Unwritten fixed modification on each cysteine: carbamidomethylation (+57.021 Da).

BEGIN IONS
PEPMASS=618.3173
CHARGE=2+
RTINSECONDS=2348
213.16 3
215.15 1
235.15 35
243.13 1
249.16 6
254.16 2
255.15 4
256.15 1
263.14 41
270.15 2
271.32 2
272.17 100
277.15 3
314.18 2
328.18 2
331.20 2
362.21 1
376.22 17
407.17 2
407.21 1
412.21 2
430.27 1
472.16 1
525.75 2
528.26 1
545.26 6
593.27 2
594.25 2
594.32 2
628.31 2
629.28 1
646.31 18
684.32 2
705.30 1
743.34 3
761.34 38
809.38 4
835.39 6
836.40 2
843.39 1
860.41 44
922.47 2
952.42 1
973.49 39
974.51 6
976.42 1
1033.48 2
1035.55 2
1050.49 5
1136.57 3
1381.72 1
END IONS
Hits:
* VYIVDTGTDPR, probability 99%
Modified residues: none
Calculated mass: 1234.6194 Da
Cleavages seen: 6 of 10
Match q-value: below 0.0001
Source protein: Methanethiol oxidase (A0A8C7W015)
Neutral mass: 1234.620 Da
Order not shown by the fragments: V1-Y2, G7-D9, P10-R11
Peak identities: y(2) 272.17 | y(5) 545.26 | y(6) 646.31 | y(7) 761.34 | y(8) 860.41 | y(9) 973.49 | b(2) 263.14 | b(3) 376.22 | y(2)-18 254.16 | y(2)-17 255.15 | y(6)-18 628.31 | y(6)-17 629.28 | y(8)-17 843.39 | a(2) 235.15 | internal-IV 213.16 | internal-IVD 328.18

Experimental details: Sampled organism(s): Oncorhynchus mykiss. Sample conditions: material: posterior intestinal mucosa; treatment: mock exposure (sterile tryptic soya broth); time: 3 days post exposure; extract: FASP tryptic digest. Cleaved with trypsin. The peptides were measured on TripleTOF 5600.